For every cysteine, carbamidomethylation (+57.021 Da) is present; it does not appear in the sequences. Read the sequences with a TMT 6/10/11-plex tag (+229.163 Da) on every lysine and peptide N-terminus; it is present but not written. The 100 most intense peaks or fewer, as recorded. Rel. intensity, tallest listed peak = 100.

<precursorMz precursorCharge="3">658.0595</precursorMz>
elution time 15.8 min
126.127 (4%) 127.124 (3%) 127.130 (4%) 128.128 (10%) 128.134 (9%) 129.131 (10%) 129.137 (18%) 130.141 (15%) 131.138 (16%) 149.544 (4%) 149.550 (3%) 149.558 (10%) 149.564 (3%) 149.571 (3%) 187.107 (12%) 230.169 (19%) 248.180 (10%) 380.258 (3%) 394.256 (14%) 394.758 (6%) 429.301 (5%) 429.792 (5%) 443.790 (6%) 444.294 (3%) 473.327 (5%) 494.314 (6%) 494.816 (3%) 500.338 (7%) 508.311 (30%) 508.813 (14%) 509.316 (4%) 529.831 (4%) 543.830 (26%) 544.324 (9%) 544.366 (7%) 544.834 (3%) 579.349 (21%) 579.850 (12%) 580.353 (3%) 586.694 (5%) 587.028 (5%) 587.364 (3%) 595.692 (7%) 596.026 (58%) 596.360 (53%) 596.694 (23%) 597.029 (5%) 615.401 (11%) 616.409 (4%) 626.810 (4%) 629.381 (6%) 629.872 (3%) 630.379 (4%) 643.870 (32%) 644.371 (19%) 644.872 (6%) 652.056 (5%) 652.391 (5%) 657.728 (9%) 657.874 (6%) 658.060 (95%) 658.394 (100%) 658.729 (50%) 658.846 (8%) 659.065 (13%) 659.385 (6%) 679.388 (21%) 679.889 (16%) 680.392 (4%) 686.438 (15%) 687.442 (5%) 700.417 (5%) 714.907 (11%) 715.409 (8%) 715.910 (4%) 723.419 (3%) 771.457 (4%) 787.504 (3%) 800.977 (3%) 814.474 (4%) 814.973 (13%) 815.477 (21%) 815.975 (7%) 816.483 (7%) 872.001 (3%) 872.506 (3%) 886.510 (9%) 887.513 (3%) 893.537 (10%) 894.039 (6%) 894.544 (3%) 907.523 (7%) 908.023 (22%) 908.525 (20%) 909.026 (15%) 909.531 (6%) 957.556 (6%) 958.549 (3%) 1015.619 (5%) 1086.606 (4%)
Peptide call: KAEVEAAEAAKPA
How sure: secure
Also possible: nothing close
Modifications: only the fixed ones | Formula: C79[13C]12H153N18[15N]3O26 | Calculated mass: 1971.1609 Da | Cleavages seen: 9 of 12 | Protein: beta-glucosidase (CTHT_0070390, G0SHK8) | Measured neutral mass: 1971.157 Da | Termini: one end was not made by the enzyme | Order not fixed by the main ion series: K1-E3, P12-A13
Ion assignments:
  187.11 y2
  544.37 y3
  615.40 y4
  686.44 y5
  815.48 y6
  886.51 y7
  957.56 y8
  1086.61 y9
  787.50 b3
  394.26 b3 2+
  443.79 b4 2+
  1015.62 b5
  508.31 b5 2+
  543.83 b6 2+
  579.35 b7 2+
  643.87 b8 2+
  679.39 b9 2+
  714.91 b10 2+
  893.54 b11 2+
  652.06 precursor-H2O 3+
  658.06 precursor 3+
  429.30 int AK
  500.34 int AAK
  629.38 int EAAK
  230.17 tag ion
  126.13 tag reporter
  127.12 tag reporter
  127.13 tag reporter
  128.13 tag reporter
  128.13 tag reporter
  129.13 tag reporter
  129.14 tag reporter
  130.14 tag reporter
  131.14 tag reporter
  394.76 b3 2+ iso1
  444.29 b4 2+ iso1
  508.81 b5 2+ iso1
  509.32 b5 2+ iso2
  579.85 b7 2+ iso1
  580.35 b7 2+ iso2
  616.41 y4 iso1
  630.38 int EAAK iso1
  644.37 b8 2+ iso1
  644.87 b8 2+ iso2
  652.39 precursor-H2O 3+ iso1
  658.39 precursor 3+ iso1
  658.73 precursor 3+ iso2
  659.07 precursor 3+ iso3
  679.89 b9 2+ iso1
  680.39 b9 2+ iso2
  687.44 y5 iso1
  715.41 b10 2+ iso1
  715.91 b10 2+ iso2
  816.48 y6 iso1
  887.51 y7 iso1
  894.04 b11 2+ iso1
  894.54 b11 2+ iso2

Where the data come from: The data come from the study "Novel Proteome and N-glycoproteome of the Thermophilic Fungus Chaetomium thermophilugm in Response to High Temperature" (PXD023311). Biological source: Thermochaetoides thermophila. The sample: strain: CGMCC 3.17990; material: mycelium; medium: CCM medium; time: 3 days growth; temperature: 30, 50 and 55 °C mixed in one TMT set; fraction: 12. Proteolysis was carried out with trypsin. Data were collected with HCD fragmentation on Q Exactive Plus.